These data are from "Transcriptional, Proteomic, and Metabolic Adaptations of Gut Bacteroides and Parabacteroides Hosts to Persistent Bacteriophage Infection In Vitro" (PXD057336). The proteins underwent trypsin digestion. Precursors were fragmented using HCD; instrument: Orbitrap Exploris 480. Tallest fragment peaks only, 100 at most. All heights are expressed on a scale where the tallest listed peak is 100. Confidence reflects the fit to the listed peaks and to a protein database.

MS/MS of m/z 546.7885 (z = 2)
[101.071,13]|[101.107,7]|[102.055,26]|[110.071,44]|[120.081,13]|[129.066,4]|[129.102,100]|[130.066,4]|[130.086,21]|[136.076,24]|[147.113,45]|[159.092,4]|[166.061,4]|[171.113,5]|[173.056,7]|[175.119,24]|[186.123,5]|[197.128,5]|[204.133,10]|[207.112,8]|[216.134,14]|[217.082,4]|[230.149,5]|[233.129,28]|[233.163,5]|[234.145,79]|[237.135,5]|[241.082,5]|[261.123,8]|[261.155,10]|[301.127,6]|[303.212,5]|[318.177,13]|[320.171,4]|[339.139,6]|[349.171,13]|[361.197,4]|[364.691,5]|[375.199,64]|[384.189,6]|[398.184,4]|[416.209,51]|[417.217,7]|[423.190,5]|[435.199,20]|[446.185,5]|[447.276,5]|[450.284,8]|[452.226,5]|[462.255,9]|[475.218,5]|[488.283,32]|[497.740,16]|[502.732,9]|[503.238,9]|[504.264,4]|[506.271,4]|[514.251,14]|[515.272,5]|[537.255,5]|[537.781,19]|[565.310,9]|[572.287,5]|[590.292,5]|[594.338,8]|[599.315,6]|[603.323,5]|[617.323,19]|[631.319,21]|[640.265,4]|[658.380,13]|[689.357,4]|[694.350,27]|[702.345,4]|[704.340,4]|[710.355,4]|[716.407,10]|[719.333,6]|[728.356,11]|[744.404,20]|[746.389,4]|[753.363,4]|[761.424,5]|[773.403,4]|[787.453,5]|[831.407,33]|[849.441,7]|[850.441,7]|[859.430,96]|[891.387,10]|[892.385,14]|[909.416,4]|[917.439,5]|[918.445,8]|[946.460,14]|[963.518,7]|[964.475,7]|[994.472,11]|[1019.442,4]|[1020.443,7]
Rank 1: YRDPVIDSK
Match confidence: 0.99
Other candidates: none close
Modifications: none | Elemental formula: C48H77N13O16 | Mass error: +1.2 ppm | Explained intensity: 40% | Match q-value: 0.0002 | Source protein: Glutamine--fructose-6-phosphate aminotransferase [isomerizing] (glmS, A0A6N2UIN5) | Protein positions: 355-363 | Protein's organism: Bacteroides intestinalis | Measured neutral mass: 1091.562 Da
Identified fragments: y1-18 (129.10), b7 (859.43), y2 (234.15), y1 (147.11), imm Y (136.08), y1-17 (130.09), b5 (631.32), b6 (744.40), b3 (435.20), parent-18^2 (537.78), b8 (946.46), y2-18 (216.13), y3 (349.17), y6 (658.38), a6 (716.41), y4 (462.26), imm K (101.11), a5 (603.32), y7 (773.40), b2 (320.17)
Likely interfering peptide: KTWSSEGDQEIGGGGK (3+, m/z 545.92): y2 (204.13), b2 (230.15), y3 (261.16), y4 (318.18), y5 (375.20), y6 (488.28), b5 (590.29), y7 (617.32), b6 (719.33), b8 (891.39), b9 (1019.44)